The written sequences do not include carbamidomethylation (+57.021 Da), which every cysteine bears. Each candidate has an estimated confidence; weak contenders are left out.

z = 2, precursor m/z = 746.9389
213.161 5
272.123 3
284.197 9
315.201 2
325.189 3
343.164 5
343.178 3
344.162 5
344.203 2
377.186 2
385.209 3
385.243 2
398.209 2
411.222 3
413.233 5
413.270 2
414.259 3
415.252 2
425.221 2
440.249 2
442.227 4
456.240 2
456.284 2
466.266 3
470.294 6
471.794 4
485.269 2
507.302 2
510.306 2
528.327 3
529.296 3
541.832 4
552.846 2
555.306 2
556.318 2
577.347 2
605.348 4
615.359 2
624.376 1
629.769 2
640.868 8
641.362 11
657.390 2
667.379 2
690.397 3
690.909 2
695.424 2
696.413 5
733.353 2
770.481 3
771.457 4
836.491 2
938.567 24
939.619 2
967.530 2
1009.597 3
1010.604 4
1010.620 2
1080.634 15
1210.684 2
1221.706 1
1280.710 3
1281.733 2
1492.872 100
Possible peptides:
1. LVAEAAPALKDVAPK: 0.99
Mods: none; Molecular formula: C68H117N17O20; Theoretical neutral mass: 1491.8661 Da; Share of listed intensity explained: 62%; Bond coverage: 10 of 14; Taxon: Brucella abortus; Measured neutral mass: 1491.863 Da; Order not fixed by the main ion series: P7-A8, D11-V12, A13-K15
Labelled peaks: prec at 1492.872 | y9 at 938.567 | y11 at 1080.634 | b3 at 284.197 | y13^2 at 640.868 | b4 at 413.233 | b2 at 213.161 | y12^2 at 605.348 | internal-AEA at 272.123 | y14^2 at 690.397 | y7 at 770.481 | y10 at 1009.597 | y5 at 529.296 | y13 at 1280.710 | b5-H2O at 466.266 | internal-LKDV at 456.284 | b6 at 555.306 | b9 at 836.491 | a4 at 385.243 | y3 at 315.201 | y6 at 657.390

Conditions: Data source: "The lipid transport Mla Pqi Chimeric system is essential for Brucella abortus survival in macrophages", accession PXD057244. The sample under study is from Brucella abortus. Proteins were cut into peptides with trypsin. Spectra were acquired on timsTOF Pro.